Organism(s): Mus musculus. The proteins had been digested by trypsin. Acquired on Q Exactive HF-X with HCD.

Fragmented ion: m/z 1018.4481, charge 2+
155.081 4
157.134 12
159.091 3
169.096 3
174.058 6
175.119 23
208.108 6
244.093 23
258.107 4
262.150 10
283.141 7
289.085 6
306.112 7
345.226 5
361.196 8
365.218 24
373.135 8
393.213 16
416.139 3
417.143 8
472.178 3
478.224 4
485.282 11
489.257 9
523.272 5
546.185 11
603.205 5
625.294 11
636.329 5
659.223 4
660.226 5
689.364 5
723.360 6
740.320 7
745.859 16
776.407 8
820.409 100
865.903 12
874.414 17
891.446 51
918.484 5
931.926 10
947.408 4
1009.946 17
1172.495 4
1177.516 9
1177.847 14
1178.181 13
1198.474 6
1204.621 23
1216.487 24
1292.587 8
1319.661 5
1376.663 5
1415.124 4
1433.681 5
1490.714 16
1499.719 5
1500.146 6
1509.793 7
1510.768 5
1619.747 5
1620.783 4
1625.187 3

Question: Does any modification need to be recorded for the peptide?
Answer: Yes. Reportable: acetylation on the N-terminus.

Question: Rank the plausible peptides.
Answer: {"(+42.01)-MDQEGGGDGQKAPSFQWR": "very high"}

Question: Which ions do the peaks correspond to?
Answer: y6 at 820.409, y7 at 891.446, b12 at 1216.487, y10 at 1204.621, y1 at 175.119, internal DQ at 244.093, precursor-NH3++ at 1009.946, y16++ at 874.414, y14++ at 745.859, y14 at 1490.714, y16-NH3++ at 865.903, b4 at 546.185, y17++ at 931.926, y3 at 489.257, b3 at 417.143, y2 at 361.196, internal DQE at 373.135, b2 at 289.085, b12-H2O at 1198.474, y5 at 723.360, b1 at 174.058, y13 at 1433.681, y15 at 1619.747, b5 at 603.205, b6 at 660.226, y12 at 1376.663, y11 at 1319.661, y4 at 636.329, internal QE at 258.107, internal AP at 169.096, Imm-W at 159.091

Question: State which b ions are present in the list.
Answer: b1, b2, b3, b4, b5, b6 and b12.

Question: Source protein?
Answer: Histone-lysine N-methyltransferase SETD1A (Setd1a, E9PYH6), residues 1 to 18.

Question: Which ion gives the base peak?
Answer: m/z: 820.409 | Ion: y6 | Description: the last 6 residues (PSFQWR), charge 1+